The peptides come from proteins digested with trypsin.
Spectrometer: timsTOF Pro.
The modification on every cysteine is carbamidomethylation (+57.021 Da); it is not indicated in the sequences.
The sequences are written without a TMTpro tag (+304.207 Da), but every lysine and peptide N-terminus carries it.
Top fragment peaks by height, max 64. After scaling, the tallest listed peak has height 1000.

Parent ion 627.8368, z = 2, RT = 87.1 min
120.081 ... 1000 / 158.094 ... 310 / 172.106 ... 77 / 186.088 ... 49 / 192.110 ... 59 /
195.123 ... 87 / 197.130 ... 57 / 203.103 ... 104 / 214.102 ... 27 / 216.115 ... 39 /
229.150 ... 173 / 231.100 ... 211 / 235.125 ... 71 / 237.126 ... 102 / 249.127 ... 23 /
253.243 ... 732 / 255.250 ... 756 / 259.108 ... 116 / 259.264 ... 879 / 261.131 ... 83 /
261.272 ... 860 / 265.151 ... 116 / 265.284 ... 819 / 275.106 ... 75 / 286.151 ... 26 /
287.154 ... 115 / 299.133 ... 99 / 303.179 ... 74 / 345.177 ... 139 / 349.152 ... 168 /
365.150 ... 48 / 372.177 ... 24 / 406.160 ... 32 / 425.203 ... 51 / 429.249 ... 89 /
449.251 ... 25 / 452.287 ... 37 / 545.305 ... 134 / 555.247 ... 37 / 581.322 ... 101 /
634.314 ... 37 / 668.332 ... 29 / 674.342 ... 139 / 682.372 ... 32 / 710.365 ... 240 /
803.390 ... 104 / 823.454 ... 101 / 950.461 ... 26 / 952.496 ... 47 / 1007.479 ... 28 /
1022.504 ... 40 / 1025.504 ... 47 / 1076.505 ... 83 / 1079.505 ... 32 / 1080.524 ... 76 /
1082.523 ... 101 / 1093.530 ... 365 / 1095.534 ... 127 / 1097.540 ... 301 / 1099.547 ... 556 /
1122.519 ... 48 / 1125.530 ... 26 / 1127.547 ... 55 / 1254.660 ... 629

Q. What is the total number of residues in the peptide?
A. It has 8 residues.

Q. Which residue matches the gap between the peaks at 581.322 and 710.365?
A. They sit 129.043 apart, and that matches glutamate (E) (residue mass 129.043).

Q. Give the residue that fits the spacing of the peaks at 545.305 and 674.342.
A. The spacing of 129.037 matches glutamate (E), whose residue mass is 129.043.

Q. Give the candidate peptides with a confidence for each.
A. FEELEAGR, 0.99

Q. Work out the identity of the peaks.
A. 120.081 = imm F; 1254.660 = precursor; 158.094 = y1-17; 710.365 = b3; 674.342 = y6; 545.305 = y5; 803.390 = y7; 823.454 = b4; 581.322 = b2; 303.179 = y3; 952.496 = b5; 452.287 = b1; 682.372 = a3; 286.151 = y3-17; 372.177 = int(EEL)

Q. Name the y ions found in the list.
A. y3, y5, y6 and y7.

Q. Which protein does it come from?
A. Galactokinase (I79_014328, G3HTU8), residues 265 to 272 (shared; other genes: 1).

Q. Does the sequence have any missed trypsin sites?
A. No.